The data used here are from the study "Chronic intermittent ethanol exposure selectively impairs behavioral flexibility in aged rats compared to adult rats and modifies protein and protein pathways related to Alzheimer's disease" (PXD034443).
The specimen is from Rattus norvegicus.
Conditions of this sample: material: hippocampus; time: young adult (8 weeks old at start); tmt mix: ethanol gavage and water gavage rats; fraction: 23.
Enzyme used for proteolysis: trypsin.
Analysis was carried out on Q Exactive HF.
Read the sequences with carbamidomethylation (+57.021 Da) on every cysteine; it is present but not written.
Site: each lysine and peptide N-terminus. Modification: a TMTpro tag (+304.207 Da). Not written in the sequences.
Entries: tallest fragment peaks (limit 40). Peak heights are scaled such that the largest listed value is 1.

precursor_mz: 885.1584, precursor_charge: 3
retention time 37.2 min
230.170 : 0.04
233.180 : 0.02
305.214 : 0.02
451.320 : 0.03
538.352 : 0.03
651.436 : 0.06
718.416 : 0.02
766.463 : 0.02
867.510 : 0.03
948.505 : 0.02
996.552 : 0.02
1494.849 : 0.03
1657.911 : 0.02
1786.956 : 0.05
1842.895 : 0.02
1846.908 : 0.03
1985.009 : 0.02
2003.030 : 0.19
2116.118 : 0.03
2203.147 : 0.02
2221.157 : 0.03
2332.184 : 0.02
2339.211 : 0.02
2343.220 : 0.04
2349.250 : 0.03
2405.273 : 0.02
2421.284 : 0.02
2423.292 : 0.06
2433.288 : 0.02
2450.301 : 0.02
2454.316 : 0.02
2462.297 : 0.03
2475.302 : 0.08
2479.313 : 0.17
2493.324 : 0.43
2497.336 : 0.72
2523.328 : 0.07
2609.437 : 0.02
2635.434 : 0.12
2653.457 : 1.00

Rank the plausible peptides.
1. RQETENKYETDLSK (0.99)

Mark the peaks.
- prec, 2653.457
- b11, 2003.030
- y3, 651.436
- b9, 1786.956
- y2, 538.352
- y5, 867.510
- b12, 2116.118
- y1, 451.320
- b7, 1494.849
- b8, 1657.911
- b13, 2203.147
- b5, 948.505
- b11-H2O, 1985.009
- tag ion, 305.214
- y6, 996.552
- b3, 718.416
- y4, 766.463

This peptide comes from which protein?
SH3 and multiple ankyrin repeat domains protein 2 (Shank2, Q9QX74), residues 900 to 913 (other genes whose proteins hold it: 1).

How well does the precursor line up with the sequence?
Since the calculated m/z is 885.1586, the error works out to -0.3 ppm.

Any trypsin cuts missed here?
n = 2; after R1 and K7.

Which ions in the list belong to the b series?
b3, b5, b7, b8, b9, b11, b12 and b13.